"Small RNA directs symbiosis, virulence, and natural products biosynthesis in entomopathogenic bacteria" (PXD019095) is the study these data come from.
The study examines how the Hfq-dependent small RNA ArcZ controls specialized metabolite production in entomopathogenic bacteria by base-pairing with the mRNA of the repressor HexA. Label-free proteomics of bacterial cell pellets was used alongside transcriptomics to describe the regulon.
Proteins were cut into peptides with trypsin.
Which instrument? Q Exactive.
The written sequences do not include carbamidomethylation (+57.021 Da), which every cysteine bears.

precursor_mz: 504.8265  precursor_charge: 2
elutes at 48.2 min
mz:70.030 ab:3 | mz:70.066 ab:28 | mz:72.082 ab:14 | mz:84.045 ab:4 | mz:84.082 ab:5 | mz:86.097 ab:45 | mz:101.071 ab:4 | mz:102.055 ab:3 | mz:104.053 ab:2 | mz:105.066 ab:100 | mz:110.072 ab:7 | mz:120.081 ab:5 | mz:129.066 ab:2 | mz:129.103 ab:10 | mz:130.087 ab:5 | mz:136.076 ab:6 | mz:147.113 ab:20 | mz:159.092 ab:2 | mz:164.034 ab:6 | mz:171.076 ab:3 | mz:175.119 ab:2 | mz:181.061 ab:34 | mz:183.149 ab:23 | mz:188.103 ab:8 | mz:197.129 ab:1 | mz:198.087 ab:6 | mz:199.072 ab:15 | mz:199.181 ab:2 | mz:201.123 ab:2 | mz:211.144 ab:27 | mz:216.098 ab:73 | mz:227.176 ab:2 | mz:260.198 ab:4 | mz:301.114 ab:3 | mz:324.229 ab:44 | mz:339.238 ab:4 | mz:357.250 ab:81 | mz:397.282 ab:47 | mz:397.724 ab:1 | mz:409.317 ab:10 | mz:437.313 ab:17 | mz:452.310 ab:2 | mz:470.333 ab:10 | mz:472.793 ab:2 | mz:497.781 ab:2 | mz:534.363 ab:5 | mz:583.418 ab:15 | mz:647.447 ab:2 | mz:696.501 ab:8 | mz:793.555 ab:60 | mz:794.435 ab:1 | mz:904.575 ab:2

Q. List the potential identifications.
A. SQPLLIPLK, secure

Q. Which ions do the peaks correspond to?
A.
- 147.113: y1
- 260.198: y2
- 357.250: y3
- 470.333: y4
- 583.418: y5
- 696.501: y6
- 793.555: y7
- 397.282: y7^2+
- 216.098: b2
- 129.103: y1-18
- 130.087: y1-17
- 339.238: y3-18
- 198.087: b2-18
- 199.072: b2-17
- 188.103: a2
- 183.149: int. PL-28
- 199.181: int. LL-28
- 211.144: int. PL
- 227.176: int. LL
- 324.229: int. PLL
- 437.313: int. PLLI
- 534.363: int. PLLIP
- 647.447: int. PLLIPL
- 70.066: immonium P
- 84.045: immonium Q-17
- 84.082: immonium K-17
- 86.097: immonium L/I
- 101.071: immonium Q

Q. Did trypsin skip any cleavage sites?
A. No.

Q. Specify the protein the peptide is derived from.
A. DNA mismatch repair protein MutL (mutL, Q7MYT9), residues 497 to 505.